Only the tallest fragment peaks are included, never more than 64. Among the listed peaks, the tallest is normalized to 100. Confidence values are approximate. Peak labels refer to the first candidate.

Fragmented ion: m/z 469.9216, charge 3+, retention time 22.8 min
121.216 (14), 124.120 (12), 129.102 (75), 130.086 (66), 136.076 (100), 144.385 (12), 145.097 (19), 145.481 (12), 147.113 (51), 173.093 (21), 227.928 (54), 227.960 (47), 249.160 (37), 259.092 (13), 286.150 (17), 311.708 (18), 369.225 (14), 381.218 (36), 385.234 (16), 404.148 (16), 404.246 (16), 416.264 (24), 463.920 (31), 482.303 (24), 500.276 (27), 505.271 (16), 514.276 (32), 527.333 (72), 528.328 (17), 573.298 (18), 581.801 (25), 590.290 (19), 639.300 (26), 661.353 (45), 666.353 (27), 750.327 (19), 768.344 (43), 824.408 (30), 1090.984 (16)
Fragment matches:
147.11,y1
381.22,y3
639.30,y5
768.34,y6
505.27,y8²⁺
286.15,b2
527.33,b4
385.23,b6²⁺
514.28,b8²⁺
129.10,y1-H2O
130.09,y1-NH3
750.33,y6-H2O
311.71,b5-H2O²⁺
463.92,prec-H2O³⁺
259.09,internal-EE
500.28,internal-KIEE
136.08,immonium Y
ID: ERIKIEEEYAK
Confidence: 99%
Formula: C62H102N16O21 | Calculated monoisotopic mass: 1406.7405 Da | Share of listed intensity explained: 56% | Bond coverage: 7 of 10 | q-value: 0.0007 | Measured neutral mass: 1406.743 Da | Order taken from the database: E1-R2, Y9-A10

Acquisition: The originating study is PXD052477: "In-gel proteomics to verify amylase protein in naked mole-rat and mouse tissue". Species listed for the study: Mus musculus and Heterocephalus glaber. Experimental condition: extract: in-gel tryptic digest. Digestion: trypsin. Spectra were acquired by HCD fragmentation; the instrument was Orbitrap Exploris 480.